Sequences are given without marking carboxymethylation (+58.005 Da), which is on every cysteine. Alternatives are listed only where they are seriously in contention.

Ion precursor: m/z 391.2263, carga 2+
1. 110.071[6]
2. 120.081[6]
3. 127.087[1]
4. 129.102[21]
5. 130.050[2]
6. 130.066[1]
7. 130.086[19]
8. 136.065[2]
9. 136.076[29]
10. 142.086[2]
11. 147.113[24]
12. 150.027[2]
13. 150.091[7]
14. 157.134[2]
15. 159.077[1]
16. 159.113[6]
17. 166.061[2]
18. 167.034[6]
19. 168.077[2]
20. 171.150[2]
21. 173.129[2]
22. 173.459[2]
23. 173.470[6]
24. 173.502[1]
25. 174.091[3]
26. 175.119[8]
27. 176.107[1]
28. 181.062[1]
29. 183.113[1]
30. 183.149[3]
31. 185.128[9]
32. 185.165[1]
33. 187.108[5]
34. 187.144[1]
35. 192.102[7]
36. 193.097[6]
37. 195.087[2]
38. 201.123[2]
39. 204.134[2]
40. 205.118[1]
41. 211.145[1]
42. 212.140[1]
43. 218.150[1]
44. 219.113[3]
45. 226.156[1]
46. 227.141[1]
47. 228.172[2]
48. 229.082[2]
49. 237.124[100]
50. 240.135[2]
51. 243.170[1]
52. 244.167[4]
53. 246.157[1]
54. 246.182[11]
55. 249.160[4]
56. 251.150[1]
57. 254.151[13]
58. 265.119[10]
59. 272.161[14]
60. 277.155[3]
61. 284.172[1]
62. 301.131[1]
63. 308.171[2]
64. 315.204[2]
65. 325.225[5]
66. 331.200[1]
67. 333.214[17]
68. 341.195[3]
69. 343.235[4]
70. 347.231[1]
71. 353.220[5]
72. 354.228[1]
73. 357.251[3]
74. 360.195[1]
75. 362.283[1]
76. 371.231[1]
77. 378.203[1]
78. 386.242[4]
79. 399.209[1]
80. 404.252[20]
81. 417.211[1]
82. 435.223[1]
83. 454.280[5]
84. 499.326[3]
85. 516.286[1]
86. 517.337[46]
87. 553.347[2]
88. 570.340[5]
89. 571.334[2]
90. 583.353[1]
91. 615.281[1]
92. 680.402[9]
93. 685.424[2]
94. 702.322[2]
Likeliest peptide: TYLASVK
Confidence: 0.99
Competing matches: none
Modified residues: none | Molecular formula: C36H60N8O11 | Monoisotopic mass: 780.4382 Da | Intensity explained: 70% | Bond coverage: 6 of 6 | Source protein: Myc box-dependent-interacting protein 1 (BIN1, O00499) | Residues: 67-73 | Species: Homo sapiens | Measured neutral mass: 780.438 Da
Fragment assignments: 237.12 a(2), 517.34 y(5), 136.08 imm Y, 147.11 y(1), 129.10 y(1)-18, 404.25 y(4), 130.09 y(1)-17, 333.21 y(3), 272.16 internal-LAS, 254.15 internal-LAS-18, 246.18 y(2), 265.12 b(2), 185.13 internal-LA, 680.40 y(6), 159.11 internal-SV-28, 187.11 internal-SV, 249.16 internal-YL-28, 386.24 y(4)-18, 277.16 internal-YL, 499.33 y(5)-18, 157.13 internal-LA-28, 315.20 y(3)-18, 228.17 y(2)-18, 159.08 internal-AS, 371.23 internal-LASV, 360.20 b(3)-18, 378.20 b(3), 435.22 internal-YLAS

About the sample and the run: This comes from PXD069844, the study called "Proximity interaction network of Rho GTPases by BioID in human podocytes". Biological source: Homo sapiens. Sample conditions: material: immortalized podocytes, streptavidin pulldown; treatment: BioID bait Rac1; genotype: nucleotide-free mutant. The proteins had been digested by trypsin. The peptides were measured on Orbitrap Fusion.